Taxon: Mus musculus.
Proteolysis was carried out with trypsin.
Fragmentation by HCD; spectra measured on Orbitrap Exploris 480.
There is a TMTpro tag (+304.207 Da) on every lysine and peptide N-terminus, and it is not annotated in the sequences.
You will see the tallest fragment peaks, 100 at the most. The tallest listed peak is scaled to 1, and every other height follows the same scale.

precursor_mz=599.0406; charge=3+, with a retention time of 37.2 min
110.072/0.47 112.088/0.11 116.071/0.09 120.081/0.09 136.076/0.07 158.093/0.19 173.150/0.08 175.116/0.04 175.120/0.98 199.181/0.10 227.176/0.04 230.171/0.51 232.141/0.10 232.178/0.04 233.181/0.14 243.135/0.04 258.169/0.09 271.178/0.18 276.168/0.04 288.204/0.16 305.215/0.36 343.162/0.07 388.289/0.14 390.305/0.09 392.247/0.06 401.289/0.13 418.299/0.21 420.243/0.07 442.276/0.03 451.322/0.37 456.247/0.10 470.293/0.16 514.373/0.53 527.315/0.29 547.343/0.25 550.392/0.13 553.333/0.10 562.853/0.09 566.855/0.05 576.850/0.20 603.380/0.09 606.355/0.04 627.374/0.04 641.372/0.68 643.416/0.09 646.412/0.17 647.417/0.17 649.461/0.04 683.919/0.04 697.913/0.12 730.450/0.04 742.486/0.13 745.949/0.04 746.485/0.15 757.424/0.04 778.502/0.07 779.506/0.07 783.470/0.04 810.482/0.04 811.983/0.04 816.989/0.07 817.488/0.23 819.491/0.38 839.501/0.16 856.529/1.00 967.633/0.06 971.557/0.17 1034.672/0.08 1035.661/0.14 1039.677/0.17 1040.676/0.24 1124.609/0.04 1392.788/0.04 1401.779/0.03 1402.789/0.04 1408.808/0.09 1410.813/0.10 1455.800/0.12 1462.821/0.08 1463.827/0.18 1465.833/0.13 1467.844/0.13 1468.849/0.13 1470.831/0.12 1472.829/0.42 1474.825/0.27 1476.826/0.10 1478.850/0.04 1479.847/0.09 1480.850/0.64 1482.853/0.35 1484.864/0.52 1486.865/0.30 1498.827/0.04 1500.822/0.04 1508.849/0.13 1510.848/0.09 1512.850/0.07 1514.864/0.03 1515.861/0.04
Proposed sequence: SKDNVELILR
Reliability: very high
Elemental formula: C67[13C]14H141N17[15N]4O23; Theoretical neutral mass: 1794.0860 Da; Mass error: +7.8 ppm; Explained intensity: 36%; Bonds covered: 9 of 9; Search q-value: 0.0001; Species: Mus musculus; Neutral mass: 1794.100 Da; Order taken from the database: none
Peaks accounted for: [(112.09, "immonium R-NH3"), (158.09, "y1-NH3"), (175.12, "y1"), (271.18, "y2-NH3"), (288.20, "y2"), (305.22, "tag ion"), (343.16, "internal-NVE"), (392.25, "b1"), (401.29, "y3"), (456.25, "internal-NVEL"), (470.29, "b3 2+"), (514.37, "y4"), (527.32, "b4 2+"), (576.85, "b5 2+"), (641.37, "b6 2+"), (643.42, "y5"), (697.91, "b7 2+"), (742.49, "y6"), (745.95, "b8-NH3 2+"), (839.50, "y7-NH3"), (856.53, "y7"), (971.56, "y8")]